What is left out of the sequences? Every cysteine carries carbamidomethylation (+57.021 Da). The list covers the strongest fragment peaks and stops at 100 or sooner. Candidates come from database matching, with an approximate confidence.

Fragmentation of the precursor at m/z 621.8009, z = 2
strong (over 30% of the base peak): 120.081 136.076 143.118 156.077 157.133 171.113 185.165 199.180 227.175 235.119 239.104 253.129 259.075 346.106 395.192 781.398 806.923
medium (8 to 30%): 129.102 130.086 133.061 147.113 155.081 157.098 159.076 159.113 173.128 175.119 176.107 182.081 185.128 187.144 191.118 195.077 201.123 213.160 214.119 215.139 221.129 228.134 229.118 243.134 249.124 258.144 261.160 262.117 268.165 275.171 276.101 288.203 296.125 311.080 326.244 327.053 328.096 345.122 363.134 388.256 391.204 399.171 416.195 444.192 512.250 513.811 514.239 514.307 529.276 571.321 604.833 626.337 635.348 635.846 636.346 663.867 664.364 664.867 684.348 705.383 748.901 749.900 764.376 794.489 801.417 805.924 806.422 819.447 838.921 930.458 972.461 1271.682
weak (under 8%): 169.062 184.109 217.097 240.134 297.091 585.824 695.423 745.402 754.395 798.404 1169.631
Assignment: QM(+15.99)SVPGIFNPH
Chance of being right: 0.99
Modifications: oxidation on M2
Formula: C55H83N15O16S
Precursor error: +0.8 ppm
Share of listed intensity explained: 26%
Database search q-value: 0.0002
Precursor neutral mass: 1241.587 Da
Termini: one end was not made by the enzyme
Order not fixed by the main ion series: Q1-M2, G6-I7, F8-N9
Peak assignments: 120.081 = imm(F), 156.077 = y_1, 235.119 = y_2-H2O, 253.129 = y_2, 259.075 = b_2-NH3, 268.165 = int PGI, 276.101 = b_2, 345.122 = b_3-H2O, 346.106 = b_3-NH3, 363.134 = b_3, 391.204 = y_7^2, 444.192 = b_4-H2O, 514.239 = y_4, 529.276 = int PGIFN, 684.348 = y_6, 764.376 = y_7-NH3, 781.398 = y_7, 972.461 = b_9-H2O

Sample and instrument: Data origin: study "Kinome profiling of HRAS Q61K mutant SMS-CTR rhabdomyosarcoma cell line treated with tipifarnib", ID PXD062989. Species of origin: Homo sapiens. Recorded for this sample: strain: SMS-CTR; material: rhabdomyosarcoma cell line; genotype: HRAS Q61K mutant; extract: multiplexed kinase inhibitor bead enrichment. Enzyme used for proteolysis: trypsin. Instrument: Q Exactive HF, HCD.